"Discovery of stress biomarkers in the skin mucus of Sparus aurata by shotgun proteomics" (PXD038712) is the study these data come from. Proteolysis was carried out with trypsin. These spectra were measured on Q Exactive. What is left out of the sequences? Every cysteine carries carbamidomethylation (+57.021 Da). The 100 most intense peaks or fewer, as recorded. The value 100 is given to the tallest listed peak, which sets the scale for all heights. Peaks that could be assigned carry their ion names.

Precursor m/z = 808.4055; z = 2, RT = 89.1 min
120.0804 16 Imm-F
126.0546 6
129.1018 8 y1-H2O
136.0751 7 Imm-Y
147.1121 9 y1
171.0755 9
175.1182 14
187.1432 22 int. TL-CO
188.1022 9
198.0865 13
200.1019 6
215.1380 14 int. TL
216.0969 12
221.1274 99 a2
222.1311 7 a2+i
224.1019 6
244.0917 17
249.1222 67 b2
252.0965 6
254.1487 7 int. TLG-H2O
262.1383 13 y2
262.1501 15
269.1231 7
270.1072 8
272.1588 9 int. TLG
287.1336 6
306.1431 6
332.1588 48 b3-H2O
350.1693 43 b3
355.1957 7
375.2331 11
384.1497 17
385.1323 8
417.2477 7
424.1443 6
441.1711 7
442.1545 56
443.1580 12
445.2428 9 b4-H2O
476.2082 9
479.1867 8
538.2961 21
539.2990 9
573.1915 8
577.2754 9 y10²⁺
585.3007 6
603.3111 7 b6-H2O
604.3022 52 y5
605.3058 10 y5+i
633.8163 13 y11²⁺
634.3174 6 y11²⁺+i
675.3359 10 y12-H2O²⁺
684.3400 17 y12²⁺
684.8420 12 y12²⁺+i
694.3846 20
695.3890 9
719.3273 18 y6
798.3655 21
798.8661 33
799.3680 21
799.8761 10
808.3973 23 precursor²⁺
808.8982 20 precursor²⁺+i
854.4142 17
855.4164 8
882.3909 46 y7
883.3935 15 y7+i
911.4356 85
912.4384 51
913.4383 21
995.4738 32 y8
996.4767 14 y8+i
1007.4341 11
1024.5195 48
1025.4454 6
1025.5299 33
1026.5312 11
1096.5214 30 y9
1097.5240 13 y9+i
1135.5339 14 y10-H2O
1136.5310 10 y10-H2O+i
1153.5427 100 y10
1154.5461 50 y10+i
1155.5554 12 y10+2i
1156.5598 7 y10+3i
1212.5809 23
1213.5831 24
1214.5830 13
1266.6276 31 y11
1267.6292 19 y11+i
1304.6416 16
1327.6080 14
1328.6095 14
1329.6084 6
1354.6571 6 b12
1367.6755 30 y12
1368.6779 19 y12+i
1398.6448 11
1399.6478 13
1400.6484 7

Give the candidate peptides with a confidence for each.
TFTLGTLYDARDDK [0.99]

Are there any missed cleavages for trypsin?
The number of missed sites is 1: after R11.

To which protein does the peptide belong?
Neoverrucotoxin subunit beta-like (LOC115571480, A0A671Y352), residues 15 to 28.

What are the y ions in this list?
y1, y2, y5, y6, y7, y8, y9, y10, y11 and y12.

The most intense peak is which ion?
m/z 1153.5427, ion y10, the last 10 residues (GTLYDARDDK), charge 1+.